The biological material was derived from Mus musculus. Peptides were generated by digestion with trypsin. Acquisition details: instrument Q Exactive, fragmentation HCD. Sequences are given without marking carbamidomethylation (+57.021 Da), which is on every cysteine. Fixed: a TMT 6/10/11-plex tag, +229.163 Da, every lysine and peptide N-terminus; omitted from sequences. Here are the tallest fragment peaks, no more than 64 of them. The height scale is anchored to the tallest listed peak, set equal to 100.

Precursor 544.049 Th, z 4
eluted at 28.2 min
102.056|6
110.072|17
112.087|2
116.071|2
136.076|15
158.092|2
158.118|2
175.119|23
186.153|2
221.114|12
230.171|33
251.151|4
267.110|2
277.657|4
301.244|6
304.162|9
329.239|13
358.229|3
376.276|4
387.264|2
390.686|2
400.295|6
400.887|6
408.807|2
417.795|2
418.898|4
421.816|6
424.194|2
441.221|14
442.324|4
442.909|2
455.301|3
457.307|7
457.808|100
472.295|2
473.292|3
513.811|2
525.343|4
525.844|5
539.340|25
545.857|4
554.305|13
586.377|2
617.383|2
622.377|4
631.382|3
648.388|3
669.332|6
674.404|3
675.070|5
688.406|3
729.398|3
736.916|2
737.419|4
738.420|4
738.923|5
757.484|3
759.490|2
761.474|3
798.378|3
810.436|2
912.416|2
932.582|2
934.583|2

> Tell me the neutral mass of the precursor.
In daltons, 2172.167, from (m/z − 1.00728) × 4.

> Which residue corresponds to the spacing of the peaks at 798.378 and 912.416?
The spacing comes out at 114.038. That corresponds to asparagine (N), residue mass 114.043.

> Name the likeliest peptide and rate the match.
VIKDYPSNEDLHER
Confidence in the match: 99%
Competing matches: nothing close

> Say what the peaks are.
{"102.056": "immonium E", "110.072": "immonium H", "112.087": "immonium R-NH3", "136.076": "immonium Y", "158.092": "y1-NH3", "175.119": "y1", "221.114": "y3++", "230.171": "tag ion", "251.151": "internal-LH", "267.110": "internal-HE", "277.657": "y4++", "301.244": "a1", "304.162": "y2", "329.239": "b1", "390.686": "y6-H2O++", "400.295": "b3++", "424.194": "y3-NH3", "441.221": "y3", "442.324": "b2", "457.808": "b4++", "473.292": "internal-KD", "539.340": "b5++", "554.305": "y4", "586.377": "internal-IKD", "622.377": "b7-H2O++", "631.382": "b7++", "669.332": "y5", "688.406": "b8++", "798.378": "y6", "810.436": "b10++", "912.416": "y7"}

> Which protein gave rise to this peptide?
Tuberin (Tsc2, Q61037), residues 126 to 139.

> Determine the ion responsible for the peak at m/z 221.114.
At m/z 221.114: y3++, corresponding to the last 3 residues (HER), charge 2+.

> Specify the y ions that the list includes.
y1, y2, y3, y4, y5, y6 and y7.